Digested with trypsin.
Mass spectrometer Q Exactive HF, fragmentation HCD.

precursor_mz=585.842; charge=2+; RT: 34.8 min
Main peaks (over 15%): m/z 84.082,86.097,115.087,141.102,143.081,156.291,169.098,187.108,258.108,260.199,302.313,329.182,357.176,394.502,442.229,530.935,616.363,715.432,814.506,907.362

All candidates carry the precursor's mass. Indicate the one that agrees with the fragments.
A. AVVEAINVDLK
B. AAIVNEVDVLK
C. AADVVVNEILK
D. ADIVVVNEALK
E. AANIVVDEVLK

Candidate C. A count of matched b and y ions gives 1 for A, 2 for B, 7 for C, 1 for D and 2 for E.

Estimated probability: 0.99
Annotated peaks: imm K-NH3 at 84.082; imm L/I at 86.097; a2 at 115.087; b2 at 143.081; b3 at 258.108; y2 at 260.199; a4 at 329.182; b4 at 357.176; VVNE internal at 442.229; y5 at 616.363; y6 at 715.432; y7 at 814.506